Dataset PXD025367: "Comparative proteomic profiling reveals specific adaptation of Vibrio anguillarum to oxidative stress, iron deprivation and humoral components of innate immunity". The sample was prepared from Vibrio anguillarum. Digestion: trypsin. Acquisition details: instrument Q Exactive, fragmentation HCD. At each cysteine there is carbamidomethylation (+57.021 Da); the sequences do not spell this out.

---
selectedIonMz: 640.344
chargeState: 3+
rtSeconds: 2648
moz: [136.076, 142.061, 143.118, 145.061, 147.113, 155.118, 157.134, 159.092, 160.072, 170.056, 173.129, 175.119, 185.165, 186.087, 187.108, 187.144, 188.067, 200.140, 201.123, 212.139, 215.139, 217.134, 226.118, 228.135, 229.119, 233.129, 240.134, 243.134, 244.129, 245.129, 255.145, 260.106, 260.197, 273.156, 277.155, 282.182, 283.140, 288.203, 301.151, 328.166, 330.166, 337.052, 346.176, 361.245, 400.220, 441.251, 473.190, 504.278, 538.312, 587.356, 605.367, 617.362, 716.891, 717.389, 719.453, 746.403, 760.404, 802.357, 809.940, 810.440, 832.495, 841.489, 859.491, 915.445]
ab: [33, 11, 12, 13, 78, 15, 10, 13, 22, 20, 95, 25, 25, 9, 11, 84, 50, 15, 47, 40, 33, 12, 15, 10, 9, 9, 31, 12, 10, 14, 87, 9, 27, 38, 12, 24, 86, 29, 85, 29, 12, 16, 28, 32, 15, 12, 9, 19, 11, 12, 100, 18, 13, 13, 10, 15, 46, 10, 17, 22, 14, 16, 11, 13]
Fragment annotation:
y1 +K 147.113
y2 +I 260.197
y3 +T 361.245
y5 +PF 605.367
y7 +NI 832.495
y9(2+) +DK 538.312
y12(2+) +LED 716.891
y13(2+) +S 760.404
y14(2+) +V 809.940
b2 +[Carbamyl]-GS 188.067
b3 +L 301.151
b4 +V 400.220
y5-H2O 587.356
b2-H2O 170.056
b3-H2O 283.140
a2 160.072
a3 273.156
internal PFT-H2O 328.166
internal SLE 330.166
internal PFT 346.176
internal LEDD 473.190
y12(2+) iso1 717.389
y14(2+) iso1 810.440
Interpretation: [Carbamyl]-GSLVSLEDDKNIPFTIK (high)
Molecular formula: C85H139N21O29; Calculated monoisotopic mass: 1918.0048 Da; Observed mass: 1918.010 Da; Order not fixed by the main ion series: G1-S2, L6-D8, D9-K10, N11-I12, P13-F14